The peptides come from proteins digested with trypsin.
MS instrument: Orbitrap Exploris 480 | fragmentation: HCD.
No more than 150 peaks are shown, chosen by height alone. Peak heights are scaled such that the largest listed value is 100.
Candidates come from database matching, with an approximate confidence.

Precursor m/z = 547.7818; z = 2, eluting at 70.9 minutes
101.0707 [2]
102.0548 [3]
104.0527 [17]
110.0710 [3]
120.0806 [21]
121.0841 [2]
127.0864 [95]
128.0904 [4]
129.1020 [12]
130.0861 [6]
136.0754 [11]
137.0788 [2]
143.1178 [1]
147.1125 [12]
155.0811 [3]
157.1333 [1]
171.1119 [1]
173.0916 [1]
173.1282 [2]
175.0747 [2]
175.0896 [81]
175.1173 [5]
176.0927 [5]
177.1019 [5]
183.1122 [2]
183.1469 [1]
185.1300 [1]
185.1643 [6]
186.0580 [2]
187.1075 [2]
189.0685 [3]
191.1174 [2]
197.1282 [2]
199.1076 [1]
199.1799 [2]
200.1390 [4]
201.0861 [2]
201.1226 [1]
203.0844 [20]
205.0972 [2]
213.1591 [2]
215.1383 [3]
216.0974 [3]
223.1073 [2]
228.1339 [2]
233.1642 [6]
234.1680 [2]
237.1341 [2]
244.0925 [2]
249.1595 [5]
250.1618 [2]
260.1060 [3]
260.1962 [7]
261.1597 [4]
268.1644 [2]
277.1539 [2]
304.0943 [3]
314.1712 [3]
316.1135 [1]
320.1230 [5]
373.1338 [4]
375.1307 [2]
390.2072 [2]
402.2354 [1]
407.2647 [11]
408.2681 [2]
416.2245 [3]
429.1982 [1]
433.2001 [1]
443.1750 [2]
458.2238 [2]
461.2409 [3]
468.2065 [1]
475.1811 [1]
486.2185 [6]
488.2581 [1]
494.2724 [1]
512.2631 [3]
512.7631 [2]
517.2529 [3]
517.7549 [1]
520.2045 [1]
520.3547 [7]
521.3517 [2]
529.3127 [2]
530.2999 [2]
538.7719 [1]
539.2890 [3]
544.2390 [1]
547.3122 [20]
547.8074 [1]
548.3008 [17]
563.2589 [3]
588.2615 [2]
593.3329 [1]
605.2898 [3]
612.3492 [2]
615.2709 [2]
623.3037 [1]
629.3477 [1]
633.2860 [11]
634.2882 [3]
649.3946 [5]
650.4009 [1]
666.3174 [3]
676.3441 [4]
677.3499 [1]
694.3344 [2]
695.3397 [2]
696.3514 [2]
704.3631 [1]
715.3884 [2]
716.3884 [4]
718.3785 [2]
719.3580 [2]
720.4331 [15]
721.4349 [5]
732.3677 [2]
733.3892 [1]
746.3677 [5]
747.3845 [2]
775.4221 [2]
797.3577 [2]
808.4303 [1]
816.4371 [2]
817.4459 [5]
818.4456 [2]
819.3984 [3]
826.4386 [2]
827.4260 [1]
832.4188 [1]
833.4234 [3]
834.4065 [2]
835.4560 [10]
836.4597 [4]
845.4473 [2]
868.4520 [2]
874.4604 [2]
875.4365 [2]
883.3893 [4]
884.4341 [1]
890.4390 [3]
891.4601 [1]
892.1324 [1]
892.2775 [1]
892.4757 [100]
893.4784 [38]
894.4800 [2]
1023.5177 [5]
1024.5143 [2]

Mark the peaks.
y1	147.1125
y2	260.1962
y3	407.2647
y5	649.3946
y6	720.4331
y7	835.4560
y8	892.4757
y9	1023.5177
y9^2+	512.2631
b2	203.0844
b3	260.1060
b4	375.1307
y1-H2O	129.1020
y1-NH3	130.0861
y7-H2O	817.4459
y8-H2O	874.4604
a2	175.0896
p-H2O^2+	538.7719
int(AE-CO)	173.0916
int(MG)	189.0685
int(AE)	201.0861
int(LF-CO)	233.1642
int(GDA)	244.0925
int(LF)	261.1597
int(MGD)	304.0943
int(AEL)	314.1712
int(DAE)	316.1135
int(GDAE)	373.1338
int(DAEL)	429.1982
int(AELF)	461.2409
E immonium	102.0548
M immonium	104.0527
F immonium	120.0806
F immonium M+1	121.0841
a2 M+1	176.0927
int(LF-CO) M+1	234.1680
y3 M+1	408.2681
y9^2+ M+1	512.7631
y5 M+1	650.4009
y6 M+1	721.4349
y7-H2O M+1	818.4456
y7 M+1	836.4597
y8 M+1	893.4784
y8 M+2	894.4800
y9 M+1	1024.5143

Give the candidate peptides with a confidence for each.
#1 AMGDAELFIK	0.99

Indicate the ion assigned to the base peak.
What appears at m/z 892.4757 is y8, namely the last 8 residues (GDAELFIK), charge 1+.

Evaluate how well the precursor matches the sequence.
Theoretical m/z 547.7812; mass error +1.2 ppm.